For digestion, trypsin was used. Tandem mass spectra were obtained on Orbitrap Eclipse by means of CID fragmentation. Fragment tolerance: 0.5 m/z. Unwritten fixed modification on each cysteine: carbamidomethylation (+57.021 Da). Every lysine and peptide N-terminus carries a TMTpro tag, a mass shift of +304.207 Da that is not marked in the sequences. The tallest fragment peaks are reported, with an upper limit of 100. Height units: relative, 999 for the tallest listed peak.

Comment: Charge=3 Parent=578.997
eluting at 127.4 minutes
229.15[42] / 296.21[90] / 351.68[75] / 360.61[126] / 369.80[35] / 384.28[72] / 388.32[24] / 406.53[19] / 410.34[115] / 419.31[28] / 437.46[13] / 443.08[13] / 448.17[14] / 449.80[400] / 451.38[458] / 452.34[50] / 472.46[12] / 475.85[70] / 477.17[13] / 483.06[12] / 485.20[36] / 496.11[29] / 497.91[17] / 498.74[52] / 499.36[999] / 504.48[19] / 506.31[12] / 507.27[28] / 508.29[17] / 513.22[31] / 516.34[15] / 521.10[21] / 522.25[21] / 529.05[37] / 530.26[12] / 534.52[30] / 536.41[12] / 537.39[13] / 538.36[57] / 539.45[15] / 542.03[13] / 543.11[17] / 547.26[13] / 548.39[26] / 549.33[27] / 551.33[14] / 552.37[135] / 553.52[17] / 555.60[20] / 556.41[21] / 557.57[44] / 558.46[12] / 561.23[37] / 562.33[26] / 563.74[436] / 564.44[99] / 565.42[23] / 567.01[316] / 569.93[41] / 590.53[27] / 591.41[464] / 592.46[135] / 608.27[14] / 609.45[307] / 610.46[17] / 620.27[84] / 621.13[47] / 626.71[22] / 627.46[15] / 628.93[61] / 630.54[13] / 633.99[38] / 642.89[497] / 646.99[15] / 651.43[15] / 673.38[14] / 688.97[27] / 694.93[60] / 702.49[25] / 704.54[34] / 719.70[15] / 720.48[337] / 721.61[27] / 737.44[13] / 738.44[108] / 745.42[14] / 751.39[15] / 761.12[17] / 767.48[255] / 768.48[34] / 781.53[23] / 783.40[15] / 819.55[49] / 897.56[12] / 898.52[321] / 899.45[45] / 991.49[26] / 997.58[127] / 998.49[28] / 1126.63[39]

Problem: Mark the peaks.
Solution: 451.38 y1 +K; 552.37 y2 +T; 609.45 y3 +G; 738.44 y4 +E; 419.31 y5++ +V; 507.27 b2 +MA; 620.27 b3 +L; 767.48 b4 +F; 898.52 b5 +M; 449.80 b5++; 997.58 b6 +V; 499.36 b6++; 1126.63 b7 +E; 563.74 b7++; 642.89 b9++ +GT; 591.41 y3-H2O; 720.48 y4-H2O; 819.55 y5-H2O; 410.34 y5-H2O++; 452.34 y1 M+1; 553.52 y2 M+1; 610.46 y3 M+1; 721.61 y4-H2O M+1; 768.48 b4 M+1; 899.45 b5 M+1; 998.49 b6 M+1

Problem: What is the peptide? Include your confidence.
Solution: MALFMVEGTK
Probability: 0.99

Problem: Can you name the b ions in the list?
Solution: b2, b3, b4, b5, b6, b7 and b9.

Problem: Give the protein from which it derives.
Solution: CBP80/20-dependent translation initiation factor (CTIF, O43310), residues 438 to 447.

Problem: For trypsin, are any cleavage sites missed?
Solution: No, none.

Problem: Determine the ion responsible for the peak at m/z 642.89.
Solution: You are looking at b9++ at m/z 642.89, which corresponds to the first 9 residues (MALFMVEGT), charge 2+.